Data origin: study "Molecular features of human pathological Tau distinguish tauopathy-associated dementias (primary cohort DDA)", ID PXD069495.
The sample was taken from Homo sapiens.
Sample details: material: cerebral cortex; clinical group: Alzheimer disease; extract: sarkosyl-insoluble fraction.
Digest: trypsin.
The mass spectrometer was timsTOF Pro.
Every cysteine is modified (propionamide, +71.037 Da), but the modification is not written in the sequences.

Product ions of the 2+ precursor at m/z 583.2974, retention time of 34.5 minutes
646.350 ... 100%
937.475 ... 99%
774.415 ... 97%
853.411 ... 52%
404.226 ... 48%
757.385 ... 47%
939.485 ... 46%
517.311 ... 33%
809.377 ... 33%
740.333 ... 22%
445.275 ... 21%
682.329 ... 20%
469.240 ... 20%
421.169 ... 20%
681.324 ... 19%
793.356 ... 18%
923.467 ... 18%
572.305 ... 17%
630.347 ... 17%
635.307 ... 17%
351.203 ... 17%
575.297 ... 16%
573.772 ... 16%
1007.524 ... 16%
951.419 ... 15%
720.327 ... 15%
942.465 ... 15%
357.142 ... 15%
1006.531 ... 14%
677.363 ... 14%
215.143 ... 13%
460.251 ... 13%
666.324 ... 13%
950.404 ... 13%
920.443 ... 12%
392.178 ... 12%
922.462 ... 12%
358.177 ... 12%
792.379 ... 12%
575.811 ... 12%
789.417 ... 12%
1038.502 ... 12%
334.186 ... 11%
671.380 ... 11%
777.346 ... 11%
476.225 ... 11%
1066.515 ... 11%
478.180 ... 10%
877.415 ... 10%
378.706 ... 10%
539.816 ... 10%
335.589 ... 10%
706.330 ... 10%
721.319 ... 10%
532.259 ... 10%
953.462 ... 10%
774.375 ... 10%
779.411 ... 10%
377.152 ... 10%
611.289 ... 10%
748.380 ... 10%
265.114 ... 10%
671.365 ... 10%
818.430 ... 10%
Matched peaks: 404.226 is y4, 517.311 is y5, 646.350 is y6, 774.415 is y7, 937.475 is y8, 469.240 is y8^2, 1066.515 is y9, 392.178 is b3, 920.443 is b8, 757.385 is y7-NH3, 378.706 is y7-H2O^2, 421.169 is internal EYQ
Candidates, best first: {"VEYQELTGAR": "secure"}
Mass error: +2.4 ppm
Explained intensity: 39%
Backbone bonds with an ion: 7 of 9
Observed mass: 1164.580 Da
Residues whose order the peaks leave open: T7-G8, A9-R10